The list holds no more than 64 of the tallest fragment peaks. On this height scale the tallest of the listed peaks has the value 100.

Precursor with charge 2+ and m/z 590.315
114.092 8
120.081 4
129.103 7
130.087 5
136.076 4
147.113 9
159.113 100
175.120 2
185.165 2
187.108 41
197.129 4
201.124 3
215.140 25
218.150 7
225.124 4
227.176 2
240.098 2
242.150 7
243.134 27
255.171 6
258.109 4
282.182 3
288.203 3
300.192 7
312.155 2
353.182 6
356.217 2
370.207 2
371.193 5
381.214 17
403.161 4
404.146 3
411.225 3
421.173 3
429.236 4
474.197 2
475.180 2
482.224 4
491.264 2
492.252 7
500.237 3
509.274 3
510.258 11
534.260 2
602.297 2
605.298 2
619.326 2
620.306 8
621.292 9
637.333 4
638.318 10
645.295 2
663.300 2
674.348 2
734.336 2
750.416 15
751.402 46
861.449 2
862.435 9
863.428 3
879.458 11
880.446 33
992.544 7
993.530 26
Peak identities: y1 +K 147.113; y2 +A 218.150; y3 +Y 381.214; y4 +Q 509.274; y5 +Q(deam) 638.318; y6 +L 751.402; y7 +E 880.446; y8 +I 993.530; b2 +SV 187.108; b3 +I 300.192; b4 +E 429.236; y1-H2O 129.103; y1-NH3 130.087; y2-NH3 201.124; y4-H2O 491.264; y4-NH3 492.252; y5-NH3 621.292; y7-H2O 862.435; b3-H2O 282.182; b4-H2O 411.225; a2 159.113; internal IE-CO 215.140; internal IE-H2O 225.124; internal IE 243.134; internal Q(deam)Q 258.109; internal IEL 356.217; internal LQ(deam)Q 371.193; internal Q(deam)QY 421.173; internal ELQ(deam)Q 500.237; internal LQ(deam)QY 534.260; Y immonium 136.076
Proposed peptide: SVIELQ(deam)QYAK (weak); alternatively SVIELQQ(deam)YAK (weak)
Protein's organism: Homo sapiens

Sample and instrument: Sample source (organism): Homo sapiens. Enzyme used for proteolysis: trypsin. Fragmentation used: HCD.